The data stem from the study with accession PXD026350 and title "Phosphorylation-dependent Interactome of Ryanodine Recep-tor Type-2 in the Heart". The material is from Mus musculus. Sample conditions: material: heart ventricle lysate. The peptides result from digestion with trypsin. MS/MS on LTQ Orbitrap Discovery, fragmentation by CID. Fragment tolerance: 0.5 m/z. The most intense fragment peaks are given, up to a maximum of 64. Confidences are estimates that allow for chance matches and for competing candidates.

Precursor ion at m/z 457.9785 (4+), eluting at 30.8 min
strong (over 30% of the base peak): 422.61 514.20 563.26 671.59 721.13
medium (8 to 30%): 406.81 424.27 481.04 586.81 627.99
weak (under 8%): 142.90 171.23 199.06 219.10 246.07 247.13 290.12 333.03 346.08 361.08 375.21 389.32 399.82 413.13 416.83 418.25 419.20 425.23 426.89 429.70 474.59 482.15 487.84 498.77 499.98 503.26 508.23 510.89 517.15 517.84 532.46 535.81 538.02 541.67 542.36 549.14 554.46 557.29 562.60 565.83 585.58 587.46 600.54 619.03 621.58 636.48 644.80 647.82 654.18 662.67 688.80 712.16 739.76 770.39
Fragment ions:
246.07,y2
375.21,y3
627.99,y10(2+)
671.59,y11(2+)
721.13,y12(2+)
481.04,y12(3+)
514.20,y13(3+)
586.81,y15(3+)
142.90,b2
290.12,b3
563.26,y9(2+) or y14(3+)
Peptide: AAM[+15.9949]VVSEEDH[+57.0215]LKAEAR (30%); alternatively AAM[+15.9949]VVSEED[+57.0215]HLKAEAR (20%); alternatively AAM[+15.9949]VVSEEDHLKAE[+57.0215]AR (10%); alternatively AAM[+15.9949]VVSEEDHLK[+57.0215]AEAR (5%)
Positional isomers that this scan does not fully resolve.